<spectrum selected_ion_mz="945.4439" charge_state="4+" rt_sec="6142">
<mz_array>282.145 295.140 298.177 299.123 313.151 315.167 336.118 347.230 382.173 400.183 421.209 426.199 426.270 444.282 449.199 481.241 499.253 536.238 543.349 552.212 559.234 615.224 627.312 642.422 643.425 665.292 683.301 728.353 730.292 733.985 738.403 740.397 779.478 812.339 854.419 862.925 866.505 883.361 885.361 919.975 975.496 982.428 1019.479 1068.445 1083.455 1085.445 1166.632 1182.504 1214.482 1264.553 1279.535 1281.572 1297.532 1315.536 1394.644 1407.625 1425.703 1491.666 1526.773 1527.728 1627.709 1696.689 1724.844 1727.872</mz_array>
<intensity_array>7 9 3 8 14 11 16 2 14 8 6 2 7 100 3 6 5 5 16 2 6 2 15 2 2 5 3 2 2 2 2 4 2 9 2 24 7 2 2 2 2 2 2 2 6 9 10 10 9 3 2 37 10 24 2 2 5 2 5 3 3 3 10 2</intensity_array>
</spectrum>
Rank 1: YGDLSFESGEETPSQSVQIPTTGSDGNESHVVPLSK (99%)
Precursor mass error: -0.8 ppm
Share of listed intensity explained: 72%
Bond coverage: 18 of 35
Source protein: Cell division protein FtsA (ftsA, A0A7K1P0E5)
Precursor neutral mass: 3777.746 Da
Order not shown by the fragments: Y1-D3, S8-E10, P13-I19, P20-T21, G23-D25, G26-E28, L34-K36
Assignments: 295.140 int. PSQ-18; 298.177 int. PLS; 313.151 int. PSQ; 315.167 int. QSV; 336.118 b3; 347.230 y3; 400.183 int. PSQS; 421.209 a4; 426.270 y4-18; 444.282 y4; 449.199 b4; 499.253 int. PSQSV; 536.238 b5; 543.349 y5; 559.234 int. PTTGSD; 627.312 int. PSQSVQ; 642.422 y6; 665.292 b6-18; 683.301 b6; 779.478 y7; 812.339 b7; 854.419 y17-17^2+; 862.925 y17^2+; 866.505 y8; 1085.445 b10; 1166.632 y11; 1214.482 b11; 1297.532 b12-18; 1315.536 b12; 1425.703 y14; 1526.773 y15; 1696.689 b16-18; 1724.844 y17

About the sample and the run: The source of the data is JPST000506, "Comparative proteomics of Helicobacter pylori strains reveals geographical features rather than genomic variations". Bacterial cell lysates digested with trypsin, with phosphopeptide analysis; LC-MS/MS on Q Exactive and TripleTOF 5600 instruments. Sample conditions: organism: Helicobacter pylori. Digestion protease: trypsin.